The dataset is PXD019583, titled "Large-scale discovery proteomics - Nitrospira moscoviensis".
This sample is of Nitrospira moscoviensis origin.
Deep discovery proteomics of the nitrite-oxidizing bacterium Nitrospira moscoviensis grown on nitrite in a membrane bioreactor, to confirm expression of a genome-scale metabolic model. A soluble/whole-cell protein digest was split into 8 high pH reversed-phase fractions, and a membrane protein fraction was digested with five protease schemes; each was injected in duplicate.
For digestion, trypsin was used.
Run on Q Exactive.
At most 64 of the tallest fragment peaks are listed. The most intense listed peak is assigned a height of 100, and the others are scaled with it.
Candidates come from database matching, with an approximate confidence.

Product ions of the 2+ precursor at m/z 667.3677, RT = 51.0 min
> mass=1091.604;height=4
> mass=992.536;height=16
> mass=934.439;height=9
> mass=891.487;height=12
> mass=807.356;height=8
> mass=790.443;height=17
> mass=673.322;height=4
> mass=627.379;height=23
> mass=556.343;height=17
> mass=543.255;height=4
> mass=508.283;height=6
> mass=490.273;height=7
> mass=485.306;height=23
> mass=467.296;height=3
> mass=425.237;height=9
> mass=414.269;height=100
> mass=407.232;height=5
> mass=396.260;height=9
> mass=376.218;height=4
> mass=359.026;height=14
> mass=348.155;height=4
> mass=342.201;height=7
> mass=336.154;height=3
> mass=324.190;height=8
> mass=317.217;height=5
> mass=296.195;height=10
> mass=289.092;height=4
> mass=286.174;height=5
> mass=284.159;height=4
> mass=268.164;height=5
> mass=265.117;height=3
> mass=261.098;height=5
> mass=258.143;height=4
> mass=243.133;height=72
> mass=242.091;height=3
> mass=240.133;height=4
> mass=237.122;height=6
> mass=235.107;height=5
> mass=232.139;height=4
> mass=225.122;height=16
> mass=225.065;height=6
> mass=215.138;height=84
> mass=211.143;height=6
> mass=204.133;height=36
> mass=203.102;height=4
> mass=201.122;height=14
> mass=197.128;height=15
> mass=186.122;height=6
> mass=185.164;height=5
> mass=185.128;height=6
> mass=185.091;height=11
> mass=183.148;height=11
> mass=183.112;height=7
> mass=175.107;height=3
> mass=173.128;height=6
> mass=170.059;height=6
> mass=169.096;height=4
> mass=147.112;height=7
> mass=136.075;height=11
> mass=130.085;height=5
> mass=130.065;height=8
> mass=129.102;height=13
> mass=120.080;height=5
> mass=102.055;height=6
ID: ELVTTYAAAPIGK
Est. probability: 0.99
Modified residues: none
Formula: C61H100N14O19
Explained intensity: 79%
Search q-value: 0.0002
Source protein: Gamma-glutamylcyclotransferase (NITMOv2_1740, A0A0K2GB37)
Residues: 101-113
Species: Nitrospira moscoviensis
Precursor neutral mass: 1332.721 Da
Assigned peaks:
| m/z | ion |
|---|---|
| 102.055 | a1+ |
| 129.102 | y1-H2O+ |
| 130.085 | y1-NH3+ |
| 136.075 | imm Y |
| 147.112 | y1+ |
| 169.096 | AP internal |
| 173.128 | VT-CO internal |
| 175.107 | TT-CO internal |
| 183.112 | VT-H2O internal |
| 183.148 | PI-CO internal |
| 185.091 | TT-H2O internal |
| 186.122 | y2-H2O+ |
| 201.122 | VT internal |
| 203.102 | TT internal |
| 204.133 | y2+ |
| 211.143 | PI internal |
| 215.138 | a2+ |
| 225.122 | b2-H2O+ |
| 235.107 | YA internal |
| 237.122 | TY-CO internal |
| 240.133 | AAP internal |
| 243.133 | b2+ |
| 265.117 | TY internal |
| 268.164 | PIG internal |
| 317.217 | y3+ |
| 324.190 | b3-H2O+ |
| 336.154 | TYA internal |
| 342.201 | b3+ |
| 396.260 | y4-H2O+ |
| 414.269 | y4+ |
| 425.237 | b4-H2O+ |
| 485.306 | y5+ |
| 556.343 | y6+ |
| 627.379 | y7+ |
| 790.443 | y8+ |
| 891.487 | y9+ |
| 992.536 | y10+ |
| 1091.604 | y11+ |